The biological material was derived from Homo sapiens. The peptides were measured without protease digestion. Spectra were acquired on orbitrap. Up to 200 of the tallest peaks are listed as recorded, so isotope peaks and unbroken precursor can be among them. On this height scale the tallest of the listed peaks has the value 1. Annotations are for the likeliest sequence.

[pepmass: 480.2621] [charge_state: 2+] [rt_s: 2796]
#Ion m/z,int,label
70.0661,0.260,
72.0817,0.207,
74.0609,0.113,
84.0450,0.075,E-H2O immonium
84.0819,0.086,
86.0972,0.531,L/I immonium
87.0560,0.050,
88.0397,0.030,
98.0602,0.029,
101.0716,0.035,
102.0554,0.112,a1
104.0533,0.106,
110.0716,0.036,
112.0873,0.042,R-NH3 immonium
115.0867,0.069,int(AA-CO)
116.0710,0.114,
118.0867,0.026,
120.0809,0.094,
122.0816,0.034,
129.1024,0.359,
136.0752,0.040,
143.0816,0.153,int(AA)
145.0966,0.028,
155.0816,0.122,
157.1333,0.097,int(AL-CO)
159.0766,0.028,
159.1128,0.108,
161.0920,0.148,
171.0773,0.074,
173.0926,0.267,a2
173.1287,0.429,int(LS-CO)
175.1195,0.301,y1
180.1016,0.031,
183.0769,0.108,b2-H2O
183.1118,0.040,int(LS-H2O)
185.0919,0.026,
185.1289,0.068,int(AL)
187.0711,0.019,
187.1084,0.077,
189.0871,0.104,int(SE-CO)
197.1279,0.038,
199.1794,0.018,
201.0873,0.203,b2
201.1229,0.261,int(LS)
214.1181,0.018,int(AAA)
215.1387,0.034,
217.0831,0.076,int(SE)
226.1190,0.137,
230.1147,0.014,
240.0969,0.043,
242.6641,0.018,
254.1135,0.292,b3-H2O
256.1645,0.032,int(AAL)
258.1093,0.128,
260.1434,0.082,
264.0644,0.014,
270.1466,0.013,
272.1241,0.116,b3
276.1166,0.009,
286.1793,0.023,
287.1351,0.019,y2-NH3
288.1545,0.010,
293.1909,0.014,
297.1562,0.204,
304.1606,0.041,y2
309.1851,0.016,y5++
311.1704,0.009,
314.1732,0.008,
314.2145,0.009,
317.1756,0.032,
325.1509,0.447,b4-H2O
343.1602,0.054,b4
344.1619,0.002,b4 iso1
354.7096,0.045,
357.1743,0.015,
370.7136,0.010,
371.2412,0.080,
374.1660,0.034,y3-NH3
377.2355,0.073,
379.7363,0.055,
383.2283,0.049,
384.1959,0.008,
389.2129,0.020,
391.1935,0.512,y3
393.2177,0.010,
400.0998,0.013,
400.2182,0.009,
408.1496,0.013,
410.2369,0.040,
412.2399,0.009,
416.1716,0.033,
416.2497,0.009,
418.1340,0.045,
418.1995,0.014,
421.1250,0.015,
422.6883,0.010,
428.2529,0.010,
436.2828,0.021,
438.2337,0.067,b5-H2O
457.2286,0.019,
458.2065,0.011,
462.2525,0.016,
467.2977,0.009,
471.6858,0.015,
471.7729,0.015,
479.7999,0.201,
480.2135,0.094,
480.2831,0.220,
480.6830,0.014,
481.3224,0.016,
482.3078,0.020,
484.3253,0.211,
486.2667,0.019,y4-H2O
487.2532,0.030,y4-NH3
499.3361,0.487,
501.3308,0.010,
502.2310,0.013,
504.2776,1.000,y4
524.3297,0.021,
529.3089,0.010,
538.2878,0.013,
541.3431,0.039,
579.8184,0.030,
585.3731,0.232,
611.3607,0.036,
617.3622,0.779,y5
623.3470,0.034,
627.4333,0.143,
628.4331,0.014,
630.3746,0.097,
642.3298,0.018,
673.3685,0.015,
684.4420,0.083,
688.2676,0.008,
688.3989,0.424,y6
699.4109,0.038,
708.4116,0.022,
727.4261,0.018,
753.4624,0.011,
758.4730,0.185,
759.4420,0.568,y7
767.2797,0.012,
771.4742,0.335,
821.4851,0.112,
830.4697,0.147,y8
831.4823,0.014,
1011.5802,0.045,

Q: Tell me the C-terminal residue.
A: Residue: arginine (R).

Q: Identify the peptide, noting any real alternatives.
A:
#1 EAAALLSER | 0.99

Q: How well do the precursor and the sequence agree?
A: Referenced to the computed m/z of 480.2615, the error is +1.3 ppm.